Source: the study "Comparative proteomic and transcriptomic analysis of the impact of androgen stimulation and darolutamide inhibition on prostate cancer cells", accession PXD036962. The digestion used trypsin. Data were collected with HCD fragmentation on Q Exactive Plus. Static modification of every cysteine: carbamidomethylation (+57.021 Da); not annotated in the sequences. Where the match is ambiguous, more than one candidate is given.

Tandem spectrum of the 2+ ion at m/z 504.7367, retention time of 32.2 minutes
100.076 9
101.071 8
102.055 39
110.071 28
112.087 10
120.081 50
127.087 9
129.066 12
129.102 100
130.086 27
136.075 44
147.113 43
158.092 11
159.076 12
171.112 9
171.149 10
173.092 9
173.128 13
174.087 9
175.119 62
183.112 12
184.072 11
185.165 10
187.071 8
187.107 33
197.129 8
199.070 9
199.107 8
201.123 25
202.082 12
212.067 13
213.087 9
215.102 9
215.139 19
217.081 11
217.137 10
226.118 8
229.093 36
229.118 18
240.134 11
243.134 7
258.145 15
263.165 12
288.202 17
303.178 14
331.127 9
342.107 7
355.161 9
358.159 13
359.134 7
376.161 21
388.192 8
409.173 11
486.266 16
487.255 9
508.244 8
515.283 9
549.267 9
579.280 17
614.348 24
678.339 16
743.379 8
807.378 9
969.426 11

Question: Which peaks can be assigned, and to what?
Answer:
147.113 → y(1) +K
409.173 → y(3) +M[Oxidation]D
508.244 → y(4) +V
579.280 → y(5) +A
678.339 → y(6) +V
807.378 → y(7) +E
202.082 → b(2) +NS
331.127 → b(3) +E
129.102 → y(1)-H2O
130.086 → y(1)-NH3
515.283 → y(5)-CH4SO
614.348 → y(6)-CH4SO
184.072 → b(2)-H2O
174.087 → a(2)
102.055 → E immonium

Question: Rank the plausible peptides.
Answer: NSEVAVM[Oxidation]DK (confidence 99%)

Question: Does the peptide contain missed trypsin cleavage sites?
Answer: No missed sites.

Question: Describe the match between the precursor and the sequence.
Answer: That is an error of -0.5 ppm, since the calculated m/z is 504.7370.